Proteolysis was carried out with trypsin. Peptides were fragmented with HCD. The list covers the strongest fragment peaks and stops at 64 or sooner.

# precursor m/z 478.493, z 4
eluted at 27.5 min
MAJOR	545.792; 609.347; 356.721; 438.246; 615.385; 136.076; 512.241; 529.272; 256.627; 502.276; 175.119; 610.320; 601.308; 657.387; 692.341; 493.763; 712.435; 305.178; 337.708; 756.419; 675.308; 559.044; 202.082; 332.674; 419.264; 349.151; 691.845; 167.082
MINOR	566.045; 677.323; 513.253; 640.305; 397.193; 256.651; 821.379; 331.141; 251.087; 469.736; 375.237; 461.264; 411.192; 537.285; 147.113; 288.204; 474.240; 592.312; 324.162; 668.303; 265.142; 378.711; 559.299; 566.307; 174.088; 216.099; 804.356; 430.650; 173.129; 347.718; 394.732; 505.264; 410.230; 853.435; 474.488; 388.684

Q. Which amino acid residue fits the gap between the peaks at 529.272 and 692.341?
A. The gap is 163.069, which matches tyrosine (Y), residue mass 163.063.

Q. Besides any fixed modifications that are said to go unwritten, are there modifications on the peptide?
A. No modifications to list.

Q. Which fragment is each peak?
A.
y1+ +R: 175.12
y5++: 337.71
y6++ +N: 394.73
y7++ +S: 438.25
y8++ +Q: 502.28
y9++ +S: 545.79
y10++ +E: 610.32
y11++ +Y: 691.85
b4+: 529.27
b4++: 265.14
b5+ +Y: 692.34
b6+ +E: 821.38
b6++: 411.19
y3-NH3+: 461.26
y5-NH3+: 657.39
y8-NH3++: 493.76
y9-NH3++: 537.29
y10-H2O++: 601.31
b4-NH3++: 256.63
b5-NH3+: 675.31
b6-NH3+: 804.36
prec-NH3++++: 474.24
int SN-CO: 174.09
int SN: 202.08
int SQ: 216.10
immonium Y: 136.08
prec-NH3++++ isotope: 474.49

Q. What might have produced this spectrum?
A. KREDYESQSNPVFRR (99%)

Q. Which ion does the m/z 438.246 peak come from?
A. At m/z 438.246 the ion is y7++, which denotes the last 7 residues (SNPVFRR), charge 2+.

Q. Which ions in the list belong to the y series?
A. y1, y5, y6, y7, y8, y9, y10 and y11.

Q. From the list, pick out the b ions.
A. b4, b5 and b6.